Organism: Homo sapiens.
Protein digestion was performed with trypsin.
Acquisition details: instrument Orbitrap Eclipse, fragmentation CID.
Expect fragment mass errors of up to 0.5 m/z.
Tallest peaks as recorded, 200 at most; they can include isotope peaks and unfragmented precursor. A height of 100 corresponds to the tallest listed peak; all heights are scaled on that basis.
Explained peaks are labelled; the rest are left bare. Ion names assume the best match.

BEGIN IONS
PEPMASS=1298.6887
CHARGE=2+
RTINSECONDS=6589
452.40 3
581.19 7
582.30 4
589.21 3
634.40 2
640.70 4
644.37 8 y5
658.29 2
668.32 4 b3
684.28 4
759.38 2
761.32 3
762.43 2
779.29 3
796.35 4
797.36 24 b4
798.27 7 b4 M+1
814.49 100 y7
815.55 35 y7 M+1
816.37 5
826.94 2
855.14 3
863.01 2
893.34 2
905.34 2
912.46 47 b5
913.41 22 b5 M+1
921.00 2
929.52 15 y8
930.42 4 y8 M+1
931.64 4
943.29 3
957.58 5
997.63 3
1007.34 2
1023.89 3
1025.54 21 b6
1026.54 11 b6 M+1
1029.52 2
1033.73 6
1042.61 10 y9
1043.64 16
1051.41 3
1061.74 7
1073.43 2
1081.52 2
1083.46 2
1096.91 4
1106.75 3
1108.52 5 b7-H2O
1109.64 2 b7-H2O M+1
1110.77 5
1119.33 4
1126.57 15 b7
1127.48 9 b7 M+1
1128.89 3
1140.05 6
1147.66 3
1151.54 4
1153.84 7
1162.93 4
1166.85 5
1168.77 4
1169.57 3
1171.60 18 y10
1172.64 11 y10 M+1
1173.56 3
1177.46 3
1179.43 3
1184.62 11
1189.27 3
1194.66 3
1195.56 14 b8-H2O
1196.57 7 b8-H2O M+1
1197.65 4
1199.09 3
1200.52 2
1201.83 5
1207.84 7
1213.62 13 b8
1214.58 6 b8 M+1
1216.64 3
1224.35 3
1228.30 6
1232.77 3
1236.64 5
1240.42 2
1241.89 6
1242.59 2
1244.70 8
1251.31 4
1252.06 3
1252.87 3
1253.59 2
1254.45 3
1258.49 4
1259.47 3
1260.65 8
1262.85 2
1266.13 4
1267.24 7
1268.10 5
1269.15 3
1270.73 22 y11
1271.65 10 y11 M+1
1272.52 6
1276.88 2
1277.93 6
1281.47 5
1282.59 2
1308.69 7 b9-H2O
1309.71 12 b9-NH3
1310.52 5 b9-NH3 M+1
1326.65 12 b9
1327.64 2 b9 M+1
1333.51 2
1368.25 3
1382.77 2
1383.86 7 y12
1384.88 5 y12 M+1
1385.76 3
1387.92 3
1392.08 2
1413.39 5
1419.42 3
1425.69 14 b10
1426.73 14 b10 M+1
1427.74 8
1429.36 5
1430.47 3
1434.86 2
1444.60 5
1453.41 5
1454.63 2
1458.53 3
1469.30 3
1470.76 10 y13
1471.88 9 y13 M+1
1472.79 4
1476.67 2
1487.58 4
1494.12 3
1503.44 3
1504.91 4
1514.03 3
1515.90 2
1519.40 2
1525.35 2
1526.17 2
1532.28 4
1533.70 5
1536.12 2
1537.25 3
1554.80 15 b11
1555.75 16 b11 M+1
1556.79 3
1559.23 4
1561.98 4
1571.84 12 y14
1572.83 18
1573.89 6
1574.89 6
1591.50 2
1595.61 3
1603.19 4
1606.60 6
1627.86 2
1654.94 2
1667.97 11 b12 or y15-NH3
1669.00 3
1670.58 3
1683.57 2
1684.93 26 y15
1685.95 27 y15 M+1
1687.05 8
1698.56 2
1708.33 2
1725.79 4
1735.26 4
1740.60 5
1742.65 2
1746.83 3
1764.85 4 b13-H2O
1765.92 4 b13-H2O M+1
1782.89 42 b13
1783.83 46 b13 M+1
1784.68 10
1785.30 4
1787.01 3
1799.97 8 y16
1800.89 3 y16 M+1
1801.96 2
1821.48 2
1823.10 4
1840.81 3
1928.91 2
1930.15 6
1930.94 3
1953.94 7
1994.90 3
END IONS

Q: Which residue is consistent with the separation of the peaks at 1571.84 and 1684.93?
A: The gap amounts to 113.09; the matching residue is leucine or isoleucine (L/I) at residue mass 113.08.

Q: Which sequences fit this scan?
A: [TMTpro]-FESEDLTSIVELDGLLEINR [confident]

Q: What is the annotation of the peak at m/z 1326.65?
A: m/z 1326.65 = b9; the first 9 residues (FESEDLTSI), charge 1+.

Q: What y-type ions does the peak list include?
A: y5, y7, y8, y9, y10, y11, y12, y13, y14, y15 and y16.

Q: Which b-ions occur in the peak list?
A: b3, b4, b5, b6, b7, b8, b9, b10, b11 and b13.

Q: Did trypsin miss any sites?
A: No missed sites.